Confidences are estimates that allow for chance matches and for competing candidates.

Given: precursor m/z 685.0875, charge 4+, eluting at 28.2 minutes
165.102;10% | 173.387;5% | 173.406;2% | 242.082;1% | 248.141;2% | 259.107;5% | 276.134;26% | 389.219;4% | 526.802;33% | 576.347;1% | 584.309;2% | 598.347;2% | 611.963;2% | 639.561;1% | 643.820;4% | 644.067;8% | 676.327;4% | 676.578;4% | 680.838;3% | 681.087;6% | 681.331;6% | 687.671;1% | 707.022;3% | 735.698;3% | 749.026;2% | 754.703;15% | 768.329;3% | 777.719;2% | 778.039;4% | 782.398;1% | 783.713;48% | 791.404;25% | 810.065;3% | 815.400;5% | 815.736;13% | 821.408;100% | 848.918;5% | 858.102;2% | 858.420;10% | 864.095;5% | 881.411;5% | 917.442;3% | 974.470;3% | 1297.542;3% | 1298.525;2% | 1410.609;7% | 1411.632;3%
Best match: FQLSGSGLNHDPSTEDHRLEAAISR (confidence 0.99)
Modifications: none | Formula: C115H181N37O41 | Intensity explained: 71% | Cleavages seen: 11 of 24 | Observed mass: 2736.321 Da | Order taken from the database: S6-G7, P12-D16, H17-R25
Peaks accounted for: 821.41: y23+++; 783.71: y22+++; 526.80: y9++; 276.13: b2; 791.40: y14++; 754.70: y21+++; 681.09: prec-NH3++++ iso1; 848.92: y15++; 259.11: b2-NH3; 864.10: y24+++; 389.22: b3; 974.47: y17++; 735.70: y20+++; 917.44: y16++; 680.84: prec-NH3++++; 248.14: a2; 611.96: y16+++; 782.40: y14-H2O++; 687.67: y18+++

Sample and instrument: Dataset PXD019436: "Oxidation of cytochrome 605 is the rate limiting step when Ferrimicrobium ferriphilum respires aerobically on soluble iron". The material is from Ferrimicrobium acidiphilum DSM 19497. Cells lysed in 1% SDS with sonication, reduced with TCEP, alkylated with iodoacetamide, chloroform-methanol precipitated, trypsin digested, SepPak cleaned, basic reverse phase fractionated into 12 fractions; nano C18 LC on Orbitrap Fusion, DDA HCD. Digestion: trypsin. Run on Orbitrap Fusion, fragmented with HCD.